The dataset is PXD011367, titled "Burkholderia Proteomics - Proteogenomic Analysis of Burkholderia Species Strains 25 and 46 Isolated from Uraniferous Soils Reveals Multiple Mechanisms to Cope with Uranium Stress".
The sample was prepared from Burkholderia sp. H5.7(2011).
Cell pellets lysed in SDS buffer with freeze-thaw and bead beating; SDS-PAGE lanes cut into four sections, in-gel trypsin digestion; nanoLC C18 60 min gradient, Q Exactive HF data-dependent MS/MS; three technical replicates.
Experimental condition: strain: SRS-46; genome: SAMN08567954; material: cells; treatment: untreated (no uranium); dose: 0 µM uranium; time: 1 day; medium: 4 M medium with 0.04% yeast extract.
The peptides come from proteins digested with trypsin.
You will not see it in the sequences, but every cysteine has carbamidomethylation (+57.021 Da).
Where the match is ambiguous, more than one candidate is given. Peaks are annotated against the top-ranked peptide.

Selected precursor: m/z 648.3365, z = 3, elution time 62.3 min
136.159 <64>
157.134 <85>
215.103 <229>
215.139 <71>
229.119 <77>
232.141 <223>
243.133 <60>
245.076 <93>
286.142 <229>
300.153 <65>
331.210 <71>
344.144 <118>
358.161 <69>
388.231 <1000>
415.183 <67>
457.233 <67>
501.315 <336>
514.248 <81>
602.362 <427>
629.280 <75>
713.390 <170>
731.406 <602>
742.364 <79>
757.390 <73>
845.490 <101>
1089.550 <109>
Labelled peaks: 232.14 (y2), 331.21 (y3), 388.23 (y4), 501.32 (y5), 602.36 (y6), 731.41 (y7), 215.10 (b2), 286.14 (b3), 514.25 (b5), 629.28 (b6), 742.36 (b7), 713.39 (y7-H2O), 215.14 (internal TL), 229.12 (internal LD), 243.13 (internal EI), 245.08 (internal DE), 344.14 (internal LDD), 358.16 (internal LDE), 415.18 (internal DALD), 457.23 (internal LDDL)
Sequence: VDALDDLLDEIETLGVGR (confidence 0.99)
Formula: C83H139N21O32; Precursor mass error: -0.9 ppm; Bonds covered: 11 of 17; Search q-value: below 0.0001; Neutral mass: 1941.988 Da; Residues the ladder does not order: V1-D2, L4-D5, L8-I11, G17-R18